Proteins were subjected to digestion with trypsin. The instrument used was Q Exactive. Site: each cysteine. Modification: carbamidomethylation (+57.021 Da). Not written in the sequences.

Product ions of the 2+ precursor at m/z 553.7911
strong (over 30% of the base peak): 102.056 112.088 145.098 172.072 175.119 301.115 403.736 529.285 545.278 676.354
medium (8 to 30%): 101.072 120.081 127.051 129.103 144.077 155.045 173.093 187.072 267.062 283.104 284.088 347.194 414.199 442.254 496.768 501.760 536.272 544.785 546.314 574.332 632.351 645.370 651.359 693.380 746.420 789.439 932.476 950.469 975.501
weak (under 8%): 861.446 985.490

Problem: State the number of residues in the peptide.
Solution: 9 residues long.

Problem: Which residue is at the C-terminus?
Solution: R, arginine.

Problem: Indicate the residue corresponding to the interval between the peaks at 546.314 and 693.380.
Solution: Gap: 147.066 | Match: phenylalanine (F) | Residue mass: 147.068

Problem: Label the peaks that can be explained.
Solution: y1 (175.12), y4 (546.31), y5 (693.38), y5++ (347.19), y6++ (403.74), y8++ (496.77), b2 (172.07), b3 (301.12), b4 (414.20), y3-NH3 (442.25), y4-NH3 (529.29), y5-NH3 (676.35), y6-NH3 (789.44), y8-NH3 (975.50), b2-NH3 (155.05), b3-H2O (283.10), b3-NH3 (284.09), a2 (144.08), prec-H2O++ (544.79), prec-NH3++ (545.28), internal GE (187.07), imm(Q) (101.07), imm(E) (102.06), imm(R-NH3) (112.09), imm(F) (120.08)

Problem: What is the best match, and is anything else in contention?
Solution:
1) NGEIFSQRR	99%